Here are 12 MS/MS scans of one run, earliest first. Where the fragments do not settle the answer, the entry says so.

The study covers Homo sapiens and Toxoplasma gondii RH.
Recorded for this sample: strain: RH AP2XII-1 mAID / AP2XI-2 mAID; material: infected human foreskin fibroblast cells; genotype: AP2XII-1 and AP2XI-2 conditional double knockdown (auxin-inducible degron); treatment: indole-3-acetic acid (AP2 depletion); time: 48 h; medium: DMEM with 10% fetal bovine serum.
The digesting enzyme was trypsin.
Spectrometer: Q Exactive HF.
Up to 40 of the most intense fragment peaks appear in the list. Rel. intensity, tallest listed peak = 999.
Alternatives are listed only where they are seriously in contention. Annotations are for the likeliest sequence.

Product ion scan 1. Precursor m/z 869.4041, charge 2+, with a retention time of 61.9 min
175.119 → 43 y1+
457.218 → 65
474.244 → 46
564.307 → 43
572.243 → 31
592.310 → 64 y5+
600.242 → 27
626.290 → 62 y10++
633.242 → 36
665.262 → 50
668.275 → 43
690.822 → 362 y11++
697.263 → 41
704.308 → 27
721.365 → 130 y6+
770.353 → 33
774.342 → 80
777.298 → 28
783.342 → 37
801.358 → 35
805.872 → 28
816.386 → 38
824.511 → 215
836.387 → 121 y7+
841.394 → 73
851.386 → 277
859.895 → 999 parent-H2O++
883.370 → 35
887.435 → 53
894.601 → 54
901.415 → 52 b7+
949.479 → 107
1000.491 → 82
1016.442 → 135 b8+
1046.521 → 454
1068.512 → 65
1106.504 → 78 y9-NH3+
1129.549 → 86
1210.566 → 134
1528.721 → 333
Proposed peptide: QIDEQMRDEGFNVR via the M+1 peak (strong, 85%)
Backbone bonds with an ion: 6 of 13; Order taken from the database: Q1-D3, Q5-R7, G10-V13

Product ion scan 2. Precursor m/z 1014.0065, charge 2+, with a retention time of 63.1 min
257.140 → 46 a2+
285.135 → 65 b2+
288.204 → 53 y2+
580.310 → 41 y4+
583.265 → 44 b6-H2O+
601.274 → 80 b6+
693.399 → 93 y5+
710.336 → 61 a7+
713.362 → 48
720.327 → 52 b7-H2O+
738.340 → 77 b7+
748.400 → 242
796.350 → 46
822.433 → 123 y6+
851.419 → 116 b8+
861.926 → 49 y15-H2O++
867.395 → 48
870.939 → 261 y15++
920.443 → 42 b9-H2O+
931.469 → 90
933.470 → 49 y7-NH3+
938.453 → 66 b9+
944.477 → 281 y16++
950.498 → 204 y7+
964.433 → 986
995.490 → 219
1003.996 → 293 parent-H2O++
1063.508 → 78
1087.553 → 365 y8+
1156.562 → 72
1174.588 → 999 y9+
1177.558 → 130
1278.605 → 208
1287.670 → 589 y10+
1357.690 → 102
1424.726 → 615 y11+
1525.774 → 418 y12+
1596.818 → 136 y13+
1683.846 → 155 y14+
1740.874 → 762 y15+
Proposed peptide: HFGSATHLSHQELYELR via the M+2 peak (very strong, 99%)
Backbone bonds with an ion: 14 of 16; Order taken from the database: Y14-E15, L16-R17

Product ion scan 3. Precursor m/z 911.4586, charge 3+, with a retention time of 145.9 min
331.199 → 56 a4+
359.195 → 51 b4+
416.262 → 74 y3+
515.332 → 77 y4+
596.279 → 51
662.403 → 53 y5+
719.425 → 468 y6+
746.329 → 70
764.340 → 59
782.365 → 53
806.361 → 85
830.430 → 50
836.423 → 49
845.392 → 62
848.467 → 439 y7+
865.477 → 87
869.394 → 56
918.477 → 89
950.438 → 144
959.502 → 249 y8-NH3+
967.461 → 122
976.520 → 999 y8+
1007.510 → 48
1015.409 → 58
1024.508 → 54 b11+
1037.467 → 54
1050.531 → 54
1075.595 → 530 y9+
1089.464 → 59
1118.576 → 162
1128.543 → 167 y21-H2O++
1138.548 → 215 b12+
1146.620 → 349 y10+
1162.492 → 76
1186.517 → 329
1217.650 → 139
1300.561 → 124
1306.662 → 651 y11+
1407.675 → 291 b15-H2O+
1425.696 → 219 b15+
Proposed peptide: TSGIVADVGHSNTSVC[Carbamidomethyl]AVQEGFVLQR via the M+1 peak (strong, 90%)
Backbone bonds with an ion: 12 of 25; Order taken from the database: T1-I4, V5-S11, T13-V15, L24-R26

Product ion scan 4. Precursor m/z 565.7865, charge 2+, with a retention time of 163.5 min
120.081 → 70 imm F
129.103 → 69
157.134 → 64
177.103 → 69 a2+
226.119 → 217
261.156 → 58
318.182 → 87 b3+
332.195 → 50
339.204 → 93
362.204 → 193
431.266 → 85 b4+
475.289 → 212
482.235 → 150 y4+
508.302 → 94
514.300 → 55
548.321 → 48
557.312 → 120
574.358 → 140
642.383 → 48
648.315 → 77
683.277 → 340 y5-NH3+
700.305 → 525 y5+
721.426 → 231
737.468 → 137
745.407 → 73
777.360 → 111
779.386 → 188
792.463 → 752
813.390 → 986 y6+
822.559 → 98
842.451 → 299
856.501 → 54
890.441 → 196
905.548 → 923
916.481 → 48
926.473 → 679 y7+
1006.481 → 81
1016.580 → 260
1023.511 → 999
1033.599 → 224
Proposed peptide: GFLLW[Dioxidation]YSGR (strong, 90%)
Backbone bonds with an ion: 4 of 8; Order taken from the database: G1-F2, Y6-R9

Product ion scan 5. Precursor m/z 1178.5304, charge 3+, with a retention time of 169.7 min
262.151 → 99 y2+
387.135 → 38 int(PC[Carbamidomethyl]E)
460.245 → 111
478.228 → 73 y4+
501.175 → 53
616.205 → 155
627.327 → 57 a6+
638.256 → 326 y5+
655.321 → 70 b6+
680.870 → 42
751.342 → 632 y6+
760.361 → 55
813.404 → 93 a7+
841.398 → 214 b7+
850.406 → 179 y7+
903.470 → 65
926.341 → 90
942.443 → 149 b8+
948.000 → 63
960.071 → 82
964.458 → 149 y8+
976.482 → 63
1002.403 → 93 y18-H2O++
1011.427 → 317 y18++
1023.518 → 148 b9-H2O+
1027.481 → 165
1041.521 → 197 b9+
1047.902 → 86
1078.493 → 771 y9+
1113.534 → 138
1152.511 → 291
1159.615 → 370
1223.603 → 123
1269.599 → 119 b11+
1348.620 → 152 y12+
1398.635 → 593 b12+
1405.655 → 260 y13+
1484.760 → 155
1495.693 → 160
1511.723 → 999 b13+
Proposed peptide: FVVDGHWTVNNELPC[Carbamidomethyl]EN[Deamidated]DGGNVNNVLC[Carbamidomethyl]TDSR via the M+1 peak (weak, 45%); alternatively FVVDGHWTVNNELPC[Carbamidomethyl]ENDGGNVNNVLC[Carbamidomethyl]TDSR via the M+2 peak (weak, 45%)
Either deamidation, or the instrument picked a heavier isotope.

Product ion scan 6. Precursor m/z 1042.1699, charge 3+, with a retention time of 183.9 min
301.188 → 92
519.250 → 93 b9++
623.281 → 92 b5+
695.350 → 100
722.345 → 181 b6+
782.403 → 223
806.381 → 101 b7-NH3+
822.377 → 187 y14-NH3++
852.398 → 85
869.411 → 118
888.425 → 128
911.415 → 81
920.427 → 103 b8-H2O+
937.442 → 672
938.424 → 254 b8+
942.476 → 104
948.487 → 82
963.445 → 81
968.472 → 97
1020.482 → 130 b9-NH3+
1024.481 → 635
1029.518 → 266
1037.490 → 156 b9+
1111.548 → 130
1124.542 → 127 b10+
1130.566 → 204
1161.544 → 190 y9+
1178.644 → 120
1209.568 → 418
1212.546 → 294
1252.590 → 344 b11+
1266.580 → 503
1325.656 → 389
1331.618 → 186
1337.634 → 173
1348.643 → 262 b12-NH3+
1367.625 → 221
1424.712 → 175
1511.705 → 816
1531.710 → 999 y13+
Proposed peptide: HLDQEVTDVSQLVEPVSSPHQTEGW[Dioxidation]FK (very weak, 35%)

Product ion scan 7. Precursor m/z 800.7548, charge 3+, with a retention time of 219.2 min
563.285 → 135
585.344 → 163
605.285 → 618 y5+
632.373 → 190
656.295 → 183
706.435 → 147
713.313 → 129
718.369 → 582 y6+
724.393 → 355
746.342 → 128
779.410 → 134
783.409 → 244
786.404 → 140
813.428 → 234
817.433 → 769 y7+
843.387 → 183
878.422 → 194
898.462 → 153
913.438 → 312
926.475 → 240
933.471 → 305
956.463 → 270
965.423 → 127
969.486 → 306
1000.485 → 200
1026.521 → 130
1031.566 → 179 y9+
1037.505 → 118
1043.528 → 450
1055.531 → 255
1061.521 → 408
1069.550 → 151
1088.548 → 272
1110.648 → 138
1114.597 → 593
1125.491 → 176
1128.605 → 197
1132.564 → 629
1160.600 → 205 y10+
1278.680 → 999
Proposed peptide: LVIPEGGFPAQEETIVLGC[Carbamidomethyl]NVR via the M+2 peak (weak, 40%); alternatively LVIPEGGFPAQ[Deamidated]EETIVLGC[Carbamidomethyl]NVR via the M+1 peak (very weak, 15%)
Either deamidation, or the instrument picked a heavier isotope.

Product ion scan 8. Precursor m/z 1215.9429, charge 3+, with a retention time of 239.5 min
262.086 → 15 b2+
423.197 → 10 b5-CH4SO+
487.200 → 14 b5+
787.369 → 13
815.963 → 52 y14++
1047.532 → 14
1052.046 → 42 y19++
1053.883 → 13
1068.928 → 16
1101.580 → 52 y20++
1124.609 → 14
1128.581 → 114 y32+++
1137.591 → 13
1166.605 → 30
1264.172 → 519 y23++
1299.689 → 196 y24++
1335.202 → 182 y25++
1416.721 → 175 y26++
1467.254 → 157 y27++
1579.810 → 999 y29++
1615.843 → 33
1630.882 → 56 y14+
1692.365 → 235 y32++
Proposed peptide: NM[Oxidation]PGAPQTYAAPVEVTQAGDYTVIVSSVRPWAPR via the M+1 peak (strong, 85%)
Backbone bonds with an ion: 10 of 33; Order taken from the database: N1-M2, P3-A5, P6-Q7, P12-E14, T16-D20, Y21-R34

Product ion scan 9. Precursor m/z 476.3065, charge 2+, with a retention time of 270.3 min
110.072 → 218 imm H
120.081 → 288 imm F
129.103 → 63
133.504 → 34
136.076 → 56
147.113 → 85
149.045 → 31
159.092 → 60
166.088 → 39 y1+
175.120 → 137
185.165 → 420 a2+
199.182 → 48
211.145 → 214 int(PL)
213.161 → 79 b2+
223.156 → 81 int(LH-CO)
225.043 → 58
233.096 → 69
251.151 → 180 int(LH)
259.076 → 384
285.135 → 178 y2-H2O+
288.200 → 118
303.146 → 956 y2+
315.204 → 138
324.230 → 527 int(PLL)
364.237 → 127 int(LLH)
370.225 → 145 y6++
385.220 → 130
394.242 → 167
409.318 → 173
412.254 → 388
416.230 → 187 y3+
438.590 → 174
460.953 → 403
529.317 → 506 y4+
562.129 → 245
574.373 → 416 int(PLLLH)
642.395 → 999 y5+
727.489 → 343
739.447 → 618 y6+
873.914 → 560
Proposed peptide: LVPLLLHF (very strong, 99%)
Backbone bonds with an ion: 6 of 7; Termini: one end was not made by the enzyme; Order taken from the database: L1-V2

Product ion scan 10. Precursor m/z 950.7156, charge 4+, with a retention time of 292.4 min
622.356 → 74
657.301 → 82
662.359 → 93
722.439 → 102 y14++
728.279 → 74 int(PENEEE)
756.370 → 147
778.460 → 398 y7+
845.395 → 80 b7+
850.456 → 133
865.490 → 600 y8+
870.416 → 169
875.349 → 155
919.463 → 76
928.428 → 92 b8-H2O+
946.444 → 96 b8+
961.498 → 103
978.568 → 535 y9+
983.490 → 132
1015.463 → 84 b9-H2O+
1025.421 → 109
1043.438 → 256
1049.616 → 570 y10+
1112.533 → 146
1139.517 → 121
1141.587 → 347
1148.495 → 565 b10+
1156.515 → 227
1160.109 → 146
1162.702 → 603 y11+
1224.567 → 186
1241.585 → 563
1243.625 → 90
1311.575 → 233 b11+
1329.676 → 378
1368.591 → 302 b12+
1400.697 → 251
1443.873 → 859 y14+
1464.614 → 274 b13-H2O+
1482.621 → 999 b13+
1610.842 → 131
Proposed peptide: FTIGHAW[Dioxidation]TSDYGNPENEEEFPAILAISPLHNIGK (very weak, 35%)

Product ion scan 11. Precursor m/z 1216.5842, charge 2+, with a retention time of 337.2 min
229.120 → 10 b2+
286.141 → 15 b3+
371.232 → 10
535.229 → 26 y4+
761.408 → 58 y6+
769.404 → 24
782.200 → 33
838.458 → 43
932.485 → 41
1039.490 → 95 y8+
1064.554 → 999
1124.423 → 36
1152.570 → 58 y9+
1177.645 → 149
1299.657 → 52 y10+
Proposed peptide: DLGISSIDDSQFLYDLLAEC[Carbamidomethyl]R via the M+2 peak (strong, 90%)
Backbone bonds with an ion: 7 of 20; Order taken from the database: D1-L2, I4-Q11, Y14-D15, A18-R21

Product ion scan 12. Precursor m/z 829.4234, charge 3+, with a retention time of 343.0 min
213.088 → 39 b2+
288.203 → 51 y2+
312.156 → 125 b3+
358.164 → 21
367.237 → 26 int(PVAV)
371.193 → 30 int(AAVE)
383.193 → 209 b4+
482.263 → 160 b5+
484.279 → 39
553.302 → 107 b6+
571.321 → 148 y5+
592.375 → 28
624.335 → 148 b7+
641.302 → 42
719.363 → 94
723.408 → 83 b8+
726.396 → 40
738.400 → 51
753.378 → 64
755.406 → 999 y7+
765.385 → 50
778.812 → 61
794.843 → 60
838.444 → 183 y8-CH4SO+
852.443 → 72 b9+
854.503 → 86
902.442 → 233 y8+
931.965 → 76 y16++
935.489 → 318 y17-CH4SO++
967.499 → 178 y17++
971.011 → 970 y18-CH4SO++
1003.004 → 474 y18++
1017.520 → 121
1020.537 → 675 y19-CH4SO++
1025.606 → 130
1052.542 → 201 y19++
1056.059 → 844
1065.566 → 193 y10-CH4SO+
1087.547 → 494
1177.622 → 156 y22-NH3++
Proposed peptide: DPVAVAAVELLEQNLM[Oxidation]PSPGELR, carrying a sodium ion in place of a proton (+21.982 Da) at an undetermined site (strong, 90%)